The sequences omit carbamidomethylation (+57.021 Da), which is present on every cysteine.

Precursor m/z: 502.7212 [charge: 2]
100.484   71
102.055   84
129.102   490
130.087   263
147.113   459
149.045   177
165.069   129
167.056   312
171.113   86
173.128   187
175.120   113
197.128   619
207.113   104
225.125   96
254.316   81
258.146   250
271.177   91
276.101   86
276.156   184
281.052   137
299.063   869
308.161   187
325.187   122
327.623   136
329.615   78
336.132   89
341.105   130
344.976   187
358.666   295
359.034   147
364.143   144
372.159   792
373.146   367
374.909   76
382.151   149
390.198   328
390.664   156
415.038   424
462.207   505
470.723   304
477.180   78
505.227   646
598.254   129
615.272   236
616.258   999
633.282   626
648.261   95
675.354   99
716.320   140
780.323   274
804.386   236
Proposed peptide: [-17.0265]-QLM[+15.9949]QDNEK
Chance of being right: 99%
Modified residues: cyclisation to pyroglutamate on the N-terminus and oxidation on M3; Elemental formula: C40H65N11O17S; Explained intensity: 59%; Cleavages seen: 6 of 7; Protein: Mitochondrial inner membrane protein OXA1 (OXA1, P39952); Species: Saccharomyces cerevisiae; Measured neutral mass: 1003.428 Da; Residues the ladder does not order: Q1-L2
Matched peaks: {"y5-NH3": 616.258, "b3": 372.159, "y4": 505.227, "y5": 633.282, "a2": 197.128, "y1-H2O": 129.102, "y1": 147.113, "y3": 390.198, "precursor-CH4SO^2": 470.723, "y6-CH4SO^2": 358.666, "y6": 780.323, "y1-NH3": 130.087, "y2-H2O": 258.146, "y5-H2O": 615.272, "b3-CH4SO": 308.161, "y2": 276.156, "y6^2": 390.664, "y6-NH3^2": 382.151, "y6-CH4SO": 716.320, "b2-H2O": 207.113, "b2": 225.125, "internal M[+15.9949]Q": 276.101, "imm(E)": 102.055}

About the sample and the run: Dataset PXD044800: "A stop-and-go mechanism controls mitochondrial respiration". Organism of origin: Saccharomyces cerevisiae. Mitochondria solubilised in digitonin for blue-native PAGE slices, or in Laemmli buffer for SDS-PAGE sections; in-gel tryptic digestion; nano-LC C18 reversed phase; Orbitrap Exploris 480, positive mode, data-dependent HCD MS/MS, label-free. Conditions of this sample: material: mitochondria. Digestion enzyme: trypsin. Note that the instrument was Orbitrap Exploris 480.